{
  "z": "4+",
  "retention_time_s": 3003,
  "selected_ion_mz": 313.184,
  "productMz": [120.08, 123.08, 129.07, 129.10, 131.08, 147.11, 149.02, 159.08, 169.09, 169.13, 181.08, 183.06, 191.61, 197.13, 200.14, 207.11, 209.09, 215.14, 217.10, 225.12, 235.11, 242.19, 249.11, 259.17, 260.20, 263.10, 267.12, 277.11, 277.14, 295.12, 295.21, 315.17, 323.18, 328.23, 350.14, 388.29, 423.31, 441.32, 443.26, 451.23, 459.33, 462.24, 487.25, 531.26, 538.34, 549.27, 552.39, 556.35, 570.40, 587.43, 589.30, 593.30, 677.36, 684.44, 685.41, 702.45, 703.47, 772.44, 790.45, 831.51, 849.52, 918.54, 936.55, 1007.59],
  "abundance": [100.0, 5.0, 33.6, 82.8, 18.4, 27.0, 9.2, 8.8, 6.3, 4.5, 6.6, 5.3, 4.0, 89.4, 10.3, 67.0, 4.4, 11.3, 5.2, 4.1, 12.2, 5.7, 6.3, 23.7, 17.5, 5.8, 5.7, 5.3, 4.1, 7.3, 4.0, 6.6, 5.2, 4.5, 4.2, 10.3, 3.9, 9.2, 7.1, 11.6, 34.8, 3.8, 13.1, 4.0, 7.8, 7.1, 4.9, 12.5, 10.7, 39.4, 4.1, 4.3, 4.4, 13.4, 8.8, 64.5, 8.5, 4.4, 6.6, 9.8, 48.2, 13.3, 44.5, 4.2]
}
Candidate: EIASFDKAKLK
Confidence in the match: 99%
Mods: none
Formula: C57H96N14O17
Theoretical neutral mass: 1248.7078 Da
Explained intensity: 69%
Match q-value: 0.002
Fragment assignments:
immonium F	120.08
y1-H2O	129.10
internal-AS-CO	131.08
y1	147.11
internal-AS	159.08
internal-KA	200.14
internal-SF-CO	207.11
a2	215.14
internal-SF-H2O	217.10
b2-H2O	225.12
internal-SF	235.11
y2-H2O	242.19
y2	260.20
internal-FD	263.10
internal-DKA	315.17
internal-KAK	328.23
internal-SFD	350.14
y3	388.29
y4-H2O	441.32
internal-DKAK	443.26
y4	459.33
internal-FDKA	462.24
b9-NH3²⁺	487.25
y5-NH3	570.40
y5	587.43
y6-H2O	684.44
y6	702.45
y7-H2O	831.51
y7	849.52
y8-H2O	918.54
y8	936.55
y9	1007.59

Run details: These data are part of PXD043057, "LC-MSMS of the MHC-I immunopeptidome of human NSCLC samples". The sample material stems from Homo sapiens. The sample: material: lung tumor tissue; clinical group: non-small cell lung carcinoma; extract: MHC class I immunoprecipitation (W6/32), eluted peptides. These are peptides measured without any protease digest. The instrument in this experiment was orbitrap.